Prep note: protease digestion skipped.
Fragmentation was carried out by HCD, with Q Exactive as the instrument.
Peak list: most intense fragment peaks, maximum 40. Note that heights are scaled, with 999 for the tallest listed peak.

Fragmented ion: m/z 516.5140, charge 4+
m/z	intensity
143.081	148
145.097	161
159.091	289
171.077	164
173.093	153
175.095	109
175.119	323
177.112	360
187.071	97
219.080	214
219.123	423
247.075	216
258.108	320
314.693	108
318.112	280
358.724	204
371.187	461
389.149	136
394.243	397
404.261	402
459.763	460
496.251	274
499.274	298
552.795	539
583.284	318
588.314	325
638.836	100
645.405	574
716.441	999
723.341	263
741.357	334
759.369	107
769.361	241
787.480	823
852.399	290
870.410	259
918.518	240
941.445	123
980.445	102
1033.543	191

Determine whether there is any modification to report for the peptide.
No reportable modification.

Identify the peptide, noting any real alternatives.
EDLRSWTAADMAAQITKR
Probability correct: 99%
Runners-up: -

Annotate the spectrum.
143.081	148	internal AA
145.097	161	internal TA-28
159.091	289	Imm-W
171.077	164	n/a
173.093	153	internal TA
175.095	109	n/a
175.119	323	y1
177.112	360	n/a
187.071	97	internal AD
219.080	214	internal DM-28
219.123	423	n/a
247.075	216	internal DM
258.108	320	internal AAD
314.693	108	y5-17^2+
318.112	280	internal ADM
358.724	204	y6^2+
371.187	461	n/a
389.149	136	internal AADM
394.243	397	y7^2+
404.261	402	y3
459.763	460	y8^2+
496.251	274	b4-18
499.274	298	n/a
552.795	539	y10^2+
583.284	318	b5-18
588.314	325	y11^2+
638.836	100	y12^2+
645.405	574	y5
716.441	999	y6
723.341	263	n/a
741.357	334	n/a
759.369	107	n/a
769.361	241	b6-18
787.480	823	y7
852.399	290	n/a
870.410	259	b7-18
918.518	240	y8
941.445	123	b8-18
980.445	102	n/a
1033.543	191	y9